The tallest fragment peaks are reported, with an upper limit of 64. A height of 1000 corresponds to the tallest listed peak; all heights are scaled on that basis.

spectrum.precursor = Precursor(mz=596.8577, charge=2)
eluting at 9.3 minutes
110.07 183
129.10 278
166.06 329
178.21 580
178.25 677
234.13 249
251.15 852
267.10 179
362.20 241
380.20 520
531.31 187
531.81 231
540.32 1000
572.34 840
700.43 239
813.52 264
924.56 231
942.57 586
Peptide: IHELKPITNK, 99%
PTMs: none | Molecular formula: C54H93N15O15 | Monoisotopic mass: 1191.6976 Da | Error: +2.8 ppm | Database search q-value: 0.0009 | Order not shown by the fragments: P6-I7, T8-K10
Marked peaks: y9(2+) (540.32), b2 (251.15), y5 (572.34), y8 (942.57), b3 (380.20), y1-H2O (129.10), y7 (813.52), y3 (362.20), y6 (700.43), y9-NH3(2+) (531.81), y8-H2O (924.56), y9-H2O(2+) (531.31), imm(H) (110.07)

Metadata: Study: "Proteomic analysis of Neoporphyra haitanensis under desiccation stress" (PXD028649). Sample from Pyropia haitanensis. Conditions of this sample: material: thalli; treatment: hydrated (control). The proteins were cleaved with trypsin. Instrument: Orbitrap Fusion Lumos, HCD.